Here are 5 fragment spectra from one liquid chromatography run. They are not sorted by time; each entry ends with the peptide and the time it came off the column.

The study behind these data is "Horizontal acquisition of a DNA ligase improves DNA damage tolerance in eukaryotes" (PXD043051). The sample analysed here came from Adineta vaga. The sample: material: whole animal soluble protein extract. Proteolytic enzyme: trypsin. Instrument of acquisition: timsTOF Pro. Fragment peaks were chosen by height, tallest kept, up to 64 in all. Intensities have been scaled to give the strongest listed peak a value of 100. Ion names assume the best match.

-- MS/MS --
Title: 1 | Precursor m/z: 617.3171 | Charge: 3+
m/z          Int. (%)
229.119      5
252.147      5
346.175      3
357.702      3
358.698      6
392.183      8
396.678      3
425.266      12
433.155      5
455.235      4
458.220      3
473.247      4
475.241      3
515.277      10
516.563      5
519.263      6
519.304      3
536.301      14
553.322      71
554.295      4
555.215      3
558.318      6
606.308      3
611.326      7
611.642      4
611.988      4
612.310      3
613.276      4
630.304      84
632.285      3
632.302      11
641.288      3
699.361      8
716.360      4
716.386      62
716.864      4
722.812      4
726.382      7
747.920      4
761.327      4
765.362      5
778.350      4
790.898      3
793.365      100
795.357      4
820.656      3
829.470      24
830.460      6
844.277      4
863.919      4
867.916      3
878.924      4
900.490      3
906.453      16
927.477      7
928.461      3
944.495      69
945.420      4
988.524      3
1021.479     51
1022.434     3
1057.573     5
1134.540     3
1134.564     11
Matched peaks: 425.266 y3; 553.322 y4; 716.386 y5; 358.698 y5++; 829.470 y6; 944.495 y7; 1057.573 y8; 515.277 b4; 630.304 b5; 793.365 b6; 906.453 b7; 1021.479 b8; 1134.564 b9; 536.301 y4-NH3; 699.361 y5-NH3; 927.477 y7-NH3; 613.276 b5-NH3; 611.642 prec-NH3+++; 229.119 int ID; 392.183 int DYI
First choice: RLNMDYIDLYQIHR [99%]
Recorded at 57.4 min

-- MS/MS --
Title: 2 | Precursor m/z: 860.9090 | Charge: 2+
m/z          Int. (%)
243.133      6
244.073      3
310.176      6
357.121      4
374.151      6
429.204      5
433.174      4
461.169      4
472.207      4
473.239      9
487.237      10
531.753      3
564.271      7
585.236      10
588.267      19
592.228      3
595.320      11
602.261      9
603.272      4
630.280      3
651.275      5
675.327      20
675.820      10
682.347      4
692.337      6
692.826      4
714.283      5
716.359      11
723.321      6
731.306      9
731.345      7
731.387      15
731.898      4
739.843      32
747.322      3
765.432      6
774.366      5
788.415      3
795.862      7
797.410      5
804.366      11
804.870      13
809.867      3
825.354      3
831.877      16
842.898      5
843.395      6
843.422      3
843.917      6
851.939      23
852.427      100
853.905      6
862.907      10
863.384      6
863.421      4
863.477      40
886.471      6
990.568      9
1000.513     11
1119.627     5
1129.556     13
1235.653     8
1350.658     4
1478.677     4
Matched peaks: 310.176 y2; 473.239 y3; 588.267 y4; 716.359 y5; 886.471 y7; 1000.513 y8; 1129.556 y9; 675.327 y11++; 1478.677 y12; 739.843 y12++; 804.366 y13++; 243.133 b2; 429.204 b4; 731.345 y12-NH3++; 795.862 y13-NH3++; 804.870 y13++ 13C
First choice: IEEGYENGLKDYYK [99%]
Further peaks fit a co-eluting peptide: QMNLDEKPAVYSVAR (2+), giving 374.151 b3; 487.237 b4; 595.320 y5; 602.261 b5; 731.306 b6; 990.568 y9
Recorded at 38.9 min

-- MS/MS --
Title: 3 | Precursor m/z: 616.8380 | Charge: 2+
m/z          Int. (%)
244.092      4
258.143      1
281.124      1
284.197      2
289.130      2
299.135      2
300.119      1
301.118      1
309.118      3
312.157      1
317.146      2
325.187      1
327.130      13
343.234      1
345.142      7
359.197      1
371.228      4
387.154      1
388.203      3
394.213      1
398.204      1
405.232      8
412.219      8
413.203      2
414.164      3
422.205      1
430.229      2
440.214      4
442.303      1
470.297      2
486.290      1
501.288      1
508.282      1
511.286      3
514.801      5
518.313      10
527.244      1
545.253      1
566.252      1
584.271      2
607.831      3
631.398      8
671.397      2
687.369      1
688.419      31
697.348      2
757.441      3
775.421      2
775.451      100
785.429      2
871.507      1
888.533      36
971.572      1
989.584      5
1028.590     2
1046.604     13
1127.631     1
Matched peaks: 405.232 y3; 518.313 y4; 631.398 y5; 688.419 y6; 775.451 y7; 888.533 y8; 989.584 y9; 1046.604 y10; 244.092 b3; 345.142 b4; 545.253 b6; 289.130 y2-NH3; 388.203 y3-NH3; 501.288 y4-NH3; 671.397 y6-NH3; 757.441 y7-H2O; 871.507 y8-NH3; 971.572 y9-H2O; 486.290 y9-H2O++; 1028.590 y10-H2O; 514.801 y10-H2O++; 327.130 b4-H2O; 440.214 b5-H2O; 527.244 b6-H2O; 584.271 b7-H2O; 697.348 b8-H2O; 317.146 a4; 607.831 prec-H2O++; 258.143 int ISG; 284.197 int GLI; 371.228 int ISGL
First choice: DAGTISGLIVMR [99%]
Recorded at 67.6 min

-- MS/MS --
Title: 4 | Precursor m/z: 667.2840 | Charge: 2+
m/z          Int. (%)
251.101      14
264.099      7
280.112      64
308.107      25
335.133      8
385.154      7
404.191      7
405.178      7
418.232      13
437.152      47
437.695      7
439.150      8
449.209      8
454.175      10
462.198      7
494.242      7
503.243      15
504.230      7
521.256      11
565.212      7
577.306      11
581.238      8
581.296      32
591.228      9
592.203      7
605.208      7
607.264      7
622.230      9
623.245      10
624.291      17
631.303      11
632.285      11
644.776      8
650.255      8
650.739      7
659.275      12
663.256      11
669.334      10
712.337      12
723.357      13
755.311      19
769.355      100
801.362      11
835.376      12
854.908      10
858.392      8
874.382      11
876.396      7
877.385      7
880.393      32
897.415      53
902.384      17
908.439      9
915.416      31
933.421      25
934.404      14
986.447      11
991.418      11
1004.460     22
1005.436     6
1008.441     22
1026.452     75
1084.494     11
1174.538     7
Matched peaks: 418.232 y4; 581.296 y5; 712.337 y6; 769.355 y7; 897.415 y8; 449.209 y8++; 1026.452 y9; 308.107 b2; 437.152 b3; 565.212 b4; 622.230 b5; 880.393 y8-NH3; 1008.441 y9-H2O; 605.208 b5-NH3; 280.112 a2; 405.178 int FEQ; 462.198 int FEQG
First choice: C[+57.0215]FEQGMYEAAK [99%]
Recorded at 31.5 min

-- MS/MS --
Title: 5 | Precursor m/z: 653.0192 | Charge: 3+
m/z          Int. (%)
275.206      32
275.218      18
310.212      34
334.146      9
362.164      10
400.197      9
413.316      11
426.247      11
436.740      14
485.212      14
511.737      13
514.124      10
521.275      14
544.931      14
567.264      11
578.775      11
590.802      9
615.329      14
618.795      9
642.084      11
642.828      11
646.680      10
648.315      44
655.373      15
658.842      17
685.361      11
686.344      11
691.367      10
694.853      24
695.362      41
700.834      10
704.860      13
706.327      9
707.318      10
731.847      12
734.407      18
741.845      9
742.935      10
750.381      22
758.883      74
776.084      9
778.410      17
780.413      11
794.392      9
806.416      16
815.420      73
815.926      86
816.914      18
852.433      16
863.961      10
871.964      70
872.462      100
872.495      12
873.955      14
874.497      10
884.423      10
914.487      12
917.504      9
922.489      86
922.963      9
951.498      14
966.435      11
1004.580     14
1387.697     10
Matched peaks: 275.206 y2; 521.275 y4; 852.433 y7; 951.498 y8; 658.842 y11++; 1387.697 y12; 758.883 y13++; 815.420 y14++; 871.964 y15++; 922.489 y16++; 615.329 y16+++; 685.361 y12-H2O++; 806.416 y14-H2O++; 310.212 b3-H2O; 815.926 y14++ 13C; 872.462 y15++ 13C
First choice: ITLIEALDHVLSMMDKK [99%]
Recorded at 97.4 min